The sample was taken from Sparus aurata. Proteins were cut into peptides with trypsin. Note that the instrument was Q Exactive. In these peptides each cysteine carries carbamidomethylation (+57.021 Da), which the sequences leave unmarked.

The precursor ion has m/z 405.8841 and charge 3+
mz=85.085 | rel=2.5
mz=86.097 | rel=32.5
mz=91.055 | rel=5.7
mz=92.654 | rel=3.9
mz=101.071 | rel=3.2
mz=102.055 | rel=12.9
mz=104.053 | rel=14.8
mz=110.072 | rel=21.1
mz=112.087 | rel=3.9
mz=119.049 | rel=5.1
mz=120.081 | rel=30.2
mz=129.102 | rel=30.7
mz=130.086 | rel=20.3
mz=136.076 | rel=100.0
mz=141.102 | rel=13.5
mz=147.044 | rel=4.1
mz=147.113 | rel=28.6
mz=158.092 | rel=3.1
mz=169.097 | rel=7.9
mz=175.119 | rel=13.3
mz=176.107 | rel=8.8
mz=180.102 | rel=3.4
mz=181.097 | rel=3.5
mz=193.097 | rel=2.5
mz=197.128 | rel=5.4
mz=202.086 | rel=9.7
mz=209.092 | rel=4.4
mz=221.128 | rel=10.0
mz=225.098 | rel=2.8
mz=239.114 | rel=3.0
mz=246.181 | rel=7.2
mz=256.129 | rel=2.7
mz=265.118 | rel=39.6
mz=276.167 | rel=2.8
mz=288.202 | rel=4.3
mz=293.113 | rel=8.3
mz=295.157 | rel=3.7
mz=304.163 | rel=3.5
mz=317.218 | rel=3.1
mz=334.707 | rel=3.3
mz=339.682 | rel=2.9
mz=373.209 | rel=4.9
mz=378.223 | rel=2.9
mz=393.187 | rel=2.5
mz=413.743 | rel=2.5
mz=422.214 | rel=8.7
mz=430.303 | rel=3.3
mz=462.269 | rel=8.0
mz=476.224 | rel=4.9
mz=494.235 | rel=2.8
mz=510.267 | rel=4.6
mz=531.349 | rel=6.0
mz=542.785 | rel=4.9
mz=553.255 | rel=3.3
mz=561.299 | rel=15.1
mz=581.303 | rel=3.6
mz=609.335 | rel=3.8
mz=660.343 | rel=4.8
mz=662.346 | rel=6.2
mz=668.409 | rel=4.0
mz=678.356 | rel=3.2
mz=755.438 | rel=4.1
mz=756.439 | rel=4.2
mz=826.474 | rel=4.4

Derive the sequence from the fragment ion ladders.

The precursor ion (m/z 405.8841, charge 3+) has a neutral mass of 1214.630 Da.

Stepping through the y ions from the C-terminus, beginning from water plus a proton (19.018):
y1 147.113: +128.095 = K
y2 246.181: +99.068 = V
y3 317.218: +71.037 = A
y4 430.303: +113.085 = L/I
y5 531.349: +101.046 = T
y6 668.409: +137.060 = H
y7 755.438: +87.029 = S
y8 826.474: +71.036 = A
Subtract the last y ion from the whole peptide (MH+): 389.16 = a gap of unknown composition

So far the sequence reads [389.16]ASHTLAVK, with masses in place of the unread parts. Read L as L or I.

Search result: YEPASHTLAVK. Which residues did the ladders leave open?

Gap 389.16 -> YEP (389.159)
Peptide mass: 1214.630 Da (calculated).

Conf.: 0.99
Matched peaks: 147.113 = y1, 246.181 = y2, 317.218 = y3, 430.303 = y4, 531.349 = y5, 668.409 = y6, 334.707 = y6²⁺, 755.438 = y7, 378.223 = y7²⁺, 826.474 = y8, 413.743 = y8²⁺, 462.269 = y9²⁺, 293.113 = b2, 129.102 = y1-H2O, 130.086 = y1-NH3, 265.118 = a2, 141.102 = internal PA-CO, 169.097 = internal PA, 225.098 = internal SH, 239.114 = internal HT, 256.129 = internal PAS, 393.187 = internal PASH, 494.235 = internal PASHT, 86.097 = L/I immonium, 102.055 = E immonium, 110.072 = H immonium, 136.076 = Y immonium